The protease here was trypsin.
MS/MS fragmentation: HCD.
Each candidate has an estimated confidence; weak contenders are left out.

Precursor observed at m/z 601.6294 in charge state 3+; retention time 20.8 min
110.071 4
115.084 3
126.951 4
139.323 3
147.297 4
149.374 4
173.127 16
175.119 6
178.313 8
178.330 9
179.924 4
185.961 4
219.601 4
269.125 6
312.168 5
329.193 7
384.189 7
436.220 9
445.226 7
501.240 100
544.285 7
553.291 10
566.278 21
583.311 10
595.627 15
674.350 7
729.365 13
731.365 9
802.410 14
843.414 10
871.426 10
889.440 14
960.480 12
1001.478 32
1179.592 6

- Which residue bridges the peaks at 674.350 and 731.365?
  For a gap of 57.015, the match is glycine (G), with residue mass 57.021.

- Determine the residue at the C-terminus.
  Arginine, symbol R.

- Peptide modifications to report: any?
  Modifications to report: none.

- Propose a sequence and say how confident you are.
  RSTTLDGASANGAGGSAPGR - 99%

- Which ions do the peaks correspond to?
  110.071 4 ?
115.084 3 ?
126.951 4 ?
139.323 3 ?
147.297 4 ?
149.374 4 ?
173.127 16 ?
175.119 6 y1
178.313 8 ?
178.330 9 ?
179.924 4 ?
185.961 4 ?
219.601 4 ?
269.125 6 ?
312.168 5 y3-17
329.193 7 y3
384.189 7 ?
436.220 9 b9-18^2
445.226 7 b9^2
501.240 100 y12^2
544.285 7 y6
553.291 10 ?
566.278 21 b12^2
583.311 10 ?
595.627 15 prec-18^3
674.350 7 b6
729.365 13 y9
731.365 9 b7
802.410 14 b8
843.414 10 y10
871.426 10 b9-18
889.440 14 b9
960.480 12 b10
1001.478 32 y12
1179.592 6 ?

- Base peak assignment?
  m/z 501.240 = y12^2; the last 12 residues (SANGAGGSAPGR), charge 2+.